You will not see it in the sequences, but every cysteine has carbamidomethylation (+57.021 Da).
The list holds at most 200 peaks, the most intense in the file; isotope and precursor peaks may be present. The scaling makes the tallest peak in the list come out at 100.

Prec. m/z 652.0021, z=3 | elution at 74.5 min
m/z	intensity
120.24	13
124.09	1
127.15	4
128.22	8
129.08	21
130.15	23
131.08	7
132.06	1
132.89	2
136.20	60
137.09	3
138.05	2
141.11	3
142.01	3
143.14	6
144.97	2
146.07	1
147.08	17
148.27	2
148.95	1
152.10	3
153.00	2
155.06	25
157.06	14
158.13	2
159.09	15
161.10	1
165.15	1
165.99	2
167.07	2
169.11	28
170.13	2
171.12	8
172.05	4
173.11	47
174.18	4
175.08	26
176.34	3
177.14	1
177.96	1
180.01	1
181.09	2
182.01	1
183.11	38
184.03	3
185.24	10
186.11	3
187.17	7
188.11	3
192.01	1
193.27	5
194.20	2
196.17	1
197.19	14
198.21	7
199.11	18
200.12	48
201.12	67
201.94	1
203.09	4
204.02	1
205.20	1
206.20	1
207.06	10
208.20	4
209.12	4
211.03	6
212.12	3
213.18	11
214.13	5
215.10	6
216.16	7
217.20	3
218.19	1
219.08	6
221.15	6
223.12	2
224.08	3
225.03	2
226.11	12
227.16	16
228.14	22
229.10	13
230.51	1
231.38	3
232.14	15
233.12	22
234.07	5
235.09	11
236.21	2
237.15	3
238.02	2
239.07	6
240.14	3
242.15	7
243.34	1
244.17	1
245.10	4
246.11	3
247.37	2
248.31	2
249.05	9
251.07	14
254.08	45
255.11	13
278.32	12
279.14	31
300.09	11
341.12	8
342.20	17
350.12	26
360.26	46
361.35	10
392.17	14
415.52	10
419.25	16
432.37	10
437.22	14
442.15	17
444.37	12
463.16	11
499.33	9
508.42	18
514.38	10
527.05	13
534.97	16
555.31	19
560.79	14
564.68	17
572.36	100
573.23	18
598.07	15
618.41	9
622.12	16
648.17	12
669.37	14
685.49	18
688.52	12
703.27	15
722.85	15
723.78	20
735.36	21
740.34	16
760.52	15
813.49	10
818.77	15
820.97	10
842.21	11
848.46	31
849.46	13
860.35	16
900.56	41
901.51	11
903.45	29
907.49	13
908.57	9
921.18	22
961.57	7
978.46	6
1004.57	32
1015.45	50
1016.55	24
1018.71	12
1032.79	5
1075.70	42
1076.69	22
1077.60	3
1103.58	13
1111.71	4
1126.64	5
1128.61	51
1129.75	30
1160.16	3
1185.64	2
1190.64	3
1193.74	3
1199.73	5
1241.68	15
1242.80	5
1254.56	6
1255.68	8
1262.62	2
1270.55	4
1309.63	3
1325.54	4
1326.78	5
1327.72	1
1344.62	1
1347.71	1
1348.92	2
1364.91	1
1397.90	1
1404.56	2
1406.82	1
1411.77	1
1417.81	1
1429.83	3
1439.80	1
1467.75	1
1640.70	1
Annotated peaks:
- y1, 175.08
- y2, 232.14
- y3, 360.26
- y5, 572.36
- y6, 685.49
- y7, 813.49
- y8, 900.56
- y9, 1015.45
- y9²⁺, 508.42
- y10, 1128.61
- y10²⁺, 564.68
- y11, 1241.68
- y13²⁺, 760.52
- y14²⁺, 842.21
- y16²⁺, 921.18
- b2, 201.12
- b13²⁺, 740.34
- y2-NH3, 215.10
- y3-H2O, 342.20
- y5-NH3, 555.31
- b2-H2O, 183.11
- b3-H2O, 254.08
- a2, 173.11
- Imm-Y, 136.20
- y3+i, 361.35
- y5+i, 573.23
- y8+i, 901.51
- y9+i, 1016.55
- y10+i, 1129.75
- y11+i, 1242.80
Hits:
* ISAYDYILDSQIPDKGR | very strong
PTMs: none
Calculated monoisotopic mass: 1952.9844 Da
Precursor error: +0.1 ppm
Bonds covered: 15 of 16
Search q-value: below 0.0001
Precursor neutral mass: 1952.984 Da
Order taken from the database: D5-Y6

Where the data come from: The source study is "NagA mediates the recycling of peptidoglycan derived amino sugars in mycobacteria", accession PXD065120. Sample source (organism): Mycolicibacterium smegmatis. Experimental condition: material: whole cells; medium: Middlebrook 7H9; time: mid-exponential phase (OD600 0.8); genotype: nagA deletion mutant. Protease: trypsin. Instrument | Orbitrap Fusion. Fragment masses are of low resolution, good to about 0.5 m/z.